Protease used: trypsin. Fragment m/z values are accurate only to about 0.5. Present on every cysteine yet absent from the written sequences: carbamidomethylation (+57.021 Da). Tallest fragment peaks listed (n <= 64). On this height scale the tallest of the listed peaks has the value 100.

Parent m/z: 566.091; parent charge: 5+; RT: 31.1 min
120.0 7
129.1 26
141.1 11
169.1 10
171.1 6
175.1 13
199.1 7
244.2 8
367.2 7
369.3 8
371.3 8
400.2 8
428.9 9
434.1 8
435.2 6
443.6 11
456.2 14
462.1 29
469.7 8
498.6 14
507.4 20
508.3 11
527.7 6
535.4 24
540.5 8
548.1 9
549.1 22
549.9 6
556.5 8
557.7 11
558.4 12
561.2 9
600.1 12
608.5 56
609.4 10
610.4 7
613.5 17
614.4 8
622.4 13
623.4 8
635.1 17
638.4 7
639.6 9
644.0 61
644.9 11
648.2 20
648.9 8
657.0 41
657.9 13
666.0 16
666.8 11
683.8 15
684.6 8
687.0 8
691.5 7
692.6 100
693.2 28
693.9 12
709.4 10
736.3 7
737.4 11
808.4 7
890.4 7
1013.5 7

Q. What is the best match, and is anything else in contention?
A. QTDRHVFETESLPASNQSSGRKPVR
Certainty: 0.99
Other candidates: none in contention

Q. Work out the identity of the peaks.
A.
ion	m/z
imm. F	120.0
y_1	175.1
b_6(2+)	369.3
y_3	371.3
y_7(2+)	400.2
y_13(3+)	462.1
b_8(2+)	507.4
b_9(2+)	557.7
y_11(2+)	608.5
b_10(2+)	622.4
y_12(2+)	644.0
b_11-H2O(2+)	657.0
b_11(2+)	666.0
y_13(2+)	692.6
a_6	709.4
b_6	737.4
b_8	1013.5

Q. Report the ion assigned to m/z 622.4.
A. Assignment for m/z 622.4: b_10(2+), i.e. the first 10 residues (QTDRHVFETE), charge 2+.

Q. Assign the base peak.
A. Ion y_13(2+) is the peak at m/z 692.6: the last 13 residues (PASNQSSGRKPVR), charge 2+.

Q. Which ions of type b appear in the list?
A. b6, b8, b9, b10 and b11.